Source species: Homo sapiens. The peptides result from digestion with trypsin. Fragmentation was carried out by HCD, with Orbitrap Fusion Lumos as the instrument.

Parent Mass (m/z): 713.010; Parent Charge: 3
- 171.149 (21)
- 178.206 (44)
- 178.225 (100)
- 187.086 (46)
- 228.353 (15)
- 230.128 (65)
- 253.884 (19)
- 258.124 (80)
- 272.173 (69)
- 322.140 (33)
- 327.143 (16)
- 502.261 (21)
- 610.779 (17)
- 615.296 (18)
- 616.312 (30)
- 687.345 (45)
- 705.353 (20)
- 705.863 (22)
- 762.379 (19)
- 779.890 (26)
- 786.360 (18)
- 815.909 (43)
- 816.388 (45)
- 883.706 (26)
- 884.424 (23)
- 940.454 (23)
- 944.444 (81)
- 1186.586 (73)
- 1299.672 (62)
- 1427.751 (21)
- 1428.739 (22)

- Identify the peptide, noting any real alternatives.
  AWSYAMQLK[GG]QEANTEPR
Assignment confidence: 0.99

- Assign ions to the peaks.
  230.128: a2
258.124: b2
272.173: y2
322.140: internal SYA
327.143: b3-H2O
502.261: y4
616.312: y5
687.345: y6
705.863: y11-NH3(2+)
779.890: y12(2+)
816.388: y7
940.454: y15(2+)
944.444: y8
1186.586: y9
1299.672: y10

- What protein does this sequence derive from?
  Signal recognition particle subunit SRP68 (SRP68, Q9UHB9), residues 134 to 150.

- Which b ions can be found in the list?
  b2.

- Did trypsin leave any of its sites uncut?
  No.